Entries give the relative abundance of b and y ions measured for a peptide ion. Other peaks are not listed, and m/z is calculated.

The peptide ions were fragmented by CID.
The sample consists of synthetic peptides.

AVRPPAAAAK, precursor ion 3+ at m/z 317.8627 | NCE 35
• 147.113 → 4 <y1>
• 171.113 → 14 <b2>
• 180.616 → 3 <y4²⁺>
• 212.637 → 1 <b4²⁺>
• 218.150 → 2 <y2>
• 261.163 → 7 <b5²⁺>
• 289.187 → 7 <y3>
• 296.682 → 19 <b6²⁺>
• 313.187 → 3 <y7²⁺>
• 327.214 → 2 <b3>
• 332.200 → 4 <b7²⁺>
• 360.224 → 23 <y4>
• 367.719 → 3 <b8²⁺>
• 391.238 → 100 <y8²⁺>
• 403.238 → 1 <b9²⁺>
• 424.267 → 2 <b4>
• 431.261 → 5 <y5>
• 440.772 → 21 <y9²⁺>
• 592.357 → 3 <b6>

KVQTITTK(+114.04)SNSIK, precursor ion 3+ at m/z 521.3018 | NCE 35
• 228.171 → 5 <b2>
• 229.142 → 2 <b4²⁺>
• 260.197 → 7 <y2>
• 285.684 → 2 <b5²⁺>
• 336.208 → 13 <b6²⁺>
• 347.229 → 10 <y3>
• 356.229 → 8 <b3>
• 386.732 → 4 <b7²⁺>
• 395.725 → 36 <y6²⁺>
• 446.248 → 82 <y7²⁺>
• 457.277 → 19 <b4>
• 461.272 → 24 <y4>
• 496.772 → 89 <y8²⁺>
• 507.801 → 16 <b8²⁺>
• 548.304 → 100 <y5>
• 551.317 → 2 <b9²⁺>
• 553.314 → 14 <y9²⁺>
• 570.361 → 64 <b5>
• 603.838 → 13 <y10²⁺>
• 608.338 → 5 <b10²⁺>
• 651.854 → 9 <b11²⁺>
• 667.867 → 11 <y11²⁺>
• 671.409 → 30 <b6>
• 708.396 → 18 <b12²⁺>
• 717.402 → 25 <y12²⁺>
• 772.456 → 18 <b7>
• 790.442 → 34 <y6>
• 891.489 → 20 <y7>
• 992.537 → 13 <y8>
• 1105.621 → 1 <y9>
• 1206.669 → 1 <y10>

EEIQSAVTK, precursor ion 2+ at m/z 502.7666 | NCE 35
• 147.113 → 5 <y1>
• 248.160 → 100 <y2>
• 259.092 → 14 <b2>
• 317.182 → 9 <y6²⁺>
• 347.229 → 56 <y3>
• 372.177 → 10 <b3>
• 373.724 → 55 <y7²⁺>
• 418.266 → 32 <y4>
• 438.245 → 2 <y8²⁺>
• 587.267 → 2 <b5>
• 633.357 → 71 <y6>
• 658.304 → 2 <b6>
• 746.441 → 27 <y7>
• 757.373 → 9 <b7>
• 858.420 → 3 <b8>
• 875.483 → 2 <y8>

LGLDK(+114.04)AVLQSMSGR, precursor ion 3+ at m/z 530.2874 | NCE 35
• 171.113 → 6 <b2>
• 175.119 → 8 <y1>
• 225.610 → 4 <y4²⁺>
• 232.140 → 8 <y2>
• 269.126 → 4 <y5²⁺>
• 284.197 → 9 <b3>
• 319.172 → 38 <y3>
• 333.155 → 16 <y6²⁺>
• 356.703 → 16 <b6²⁺>
• 389.697 → 38 <y7²⁺>
• 399.224 → 18 <b4>
• 406.237 → 22 <b7²⁺>
• 439.232 → 12 <y8²⁺>
• 450.213 → 67 <y4>
• 462.779 → 55 <b8²⁺>
• 474.750 → 5 <y9²⁺>
• 537.245 → 100 <y5>
• 570.325 → 41 <b10²⁺>
• 595.819 → 19 <y10²⁺>
• 635.845 → 16 <b11²⁺>
• 641.362 → 18 <b5>
• 653.333 → 20 <y11²⁺>
• 665.304 → 72 <y6>
• 679.361 → 7 <b12²⁺>
• 707.872 → 50 <b13²⁺>
• 709.875 → 36 <y12²⁺>
• 712.399 → 26 <b6>
• 738.385 → 28 <y13²⁺>
• 778.388 → 16 <y7>
• 811.467 → 64 <b7>
• 877.456 → 1 <y8>
• 924.551 → 18 <b8>
• 1052.610 → 3 <b9>

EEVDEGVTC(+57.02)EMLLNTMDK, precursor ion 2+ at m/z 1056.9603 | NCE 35
• 393.180 → 4 <y3>
• 473.188 → 2 <b4>
• 494.228 → 13 <y4>
• 602.230 → 5 <b5>
• 608.271 → 37 <y5>
• 659.252 → 5 <b6>
• 721.355 → 34 <y6>
• 758.320 → 17 <b7>
• 820.870 → 2 <y14²⁺>
• 834.439 → 28 <y7>
• 859.368 → 6 <b8>
• 878.384 → 6 <y15²⁺>
• 927.918 → 13 <y16²⁺>
• 965.479 → 19 <y8>
• 1019.399 → 5 <b9>
• 1094.522 → 16 <y9>
• 1148.441 → 7 <b10>
• 1254.553 → 31 <y10>
• 1279.482 → 10 <b11>
• 1355.600 → 100 <y11>
• 1392.566 → 17 <b12>
• 1454.669 → 9 <y12>
• 1505.650 → 21 <b13>
• 1511.690 → 31 <y13>
• 1619.693 → 7 <b14>
• 1640.733 → 9 <y14>
• 1720.740 → 3 <b15>
• 1755.760 → 7 <y15>
• 1851.781 → 2 <b16>
• 1966.808 → 2 <b17>

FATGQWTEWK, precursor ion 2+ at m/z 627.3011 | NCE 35
• 219.113 → 19 <b2>
• 320.160 → 15 <b3>
• 333.192 → 41 <y2>
• 462.235 → 15 <y3>
• 505.241 → 11 <b5>
• 518.248 → 96 <y8²⁺>
• 563.282 → 33 <y4>
• 691.320 → 11 <b6>
• 749.362 → 56 <y5>
• 792.367 → 7 <b7>
• 877.420 → 19 <y6>
• 921.410 → 22 <b8>
• 934.442 → 52 <y7>
• 1035.489 → 100 <y8>
• 1106.526 → 7 <y9>
• 1107.489 → 19 <b9>

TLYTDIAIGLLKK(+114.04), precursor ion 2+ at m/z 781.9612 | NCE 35
• 261.156 → 15 <y1>
• 378.202 → 5 <b3>
• 389.251 → 25 <y2>
• 479.250 → 2 <b4>
• 502.335 → 25 <y3>
• 542.840 → 1 <y9²⁺>
• 593.364 → 3 <y10²⁺>
• 594.277 → 9 <b5>
• 615.419 → 20 <y4>
• 651.887 → 2 <b12²⁺>
• 672.440 → 100 <y5>
• 674.895 → 37 <y11²⁺>
• 707.361 → 12 <b6>
• 731.437 → 3 <y12²⁺>
• 785.524 → 4 <y6>
• 856.561 → 53 <y7>
• 891.482 → 18 <b8>
• 948.504 → 10 <b9>
• 969.646 → 14 <y8>
• 1061.588 → 13 <b10>
• 1084.672 → 12 <y9>
• 1174.672 → 12 <b11>
• 1185.720 → 17 <y10>
• 1302.767 → 3 <b12>
• 1348.783 → 9 <y11>

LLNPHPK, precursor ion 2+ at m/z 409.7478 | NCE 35
• 147.113 → 3 <y1>
• 227.175 → 34 <b2>
• 244.166 → 14 <y2>
• 288.169 → 5 <b5²⁺>
• 296.664 → 11 <y5²⁺>
• 341.218 → 18 <b3>
• 353.206 → 10 <y6²⁺>
• 381.224 → 35 <y3>
• 478.277 → 40 <y4>
• 575.330 → 16 <b5>
• 592.320 → 100 <y5>
• 672.383 → 3 <b6>
• 705.404 → 11 <y6>

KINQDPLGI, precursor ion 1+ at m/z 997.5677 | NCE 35
• 356.229 → 1 <b3>
• 399.260 → 9 <y4>
• 484.288 → 3 <b4>
• 514.287 → 2 <y5>
• 599.315 → 100 <b5>
• 642.346 → 2 <y6>
• 756.389 → 5 <y7>
• 809.452 → 22 <b7>
• 866.473 → 15 <b8>
• 869.473 → 4 <y8>

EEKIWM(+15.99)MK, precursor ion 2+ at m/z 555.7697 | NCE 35
• 426.727 → 75 <y6²⁺>
• 482.717 → 100 <b7²⁺>
• 491.248 → 75 <y7²⁺>
• 611.268 → 100 <y4>
• 724.352 → 50 <y5>

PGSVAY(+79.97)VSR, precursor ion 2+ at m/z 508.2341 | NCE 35
• 155.081 → 7 <b2>
• 175.119 → 3 <y1>
• 242.114 → 17 <b3>
• 262.151 → 8 <y2>
• 338.147 → 5 <y5²⁺>
• 341.182 → 15 <b4>
• 361.219 → 13 <y3>
• 387.681 → 2 <y6²⁺>
• 412.219 → 6 <b5>
• 431.197 → 1 <y7²⁺>
• 459.708 → 7 <y8²⁺>
• 604.249 → 34 <y4>
• 655.249 → 7 <b6>
• 675.286 → 100 <y5>
• 754.317 → 6 <b7>
• 774.355 → 26 <y6>
• 841.349 → 4 <b8>
• 861.387 → 25 <y7>
• 918.408 → 22 <y8>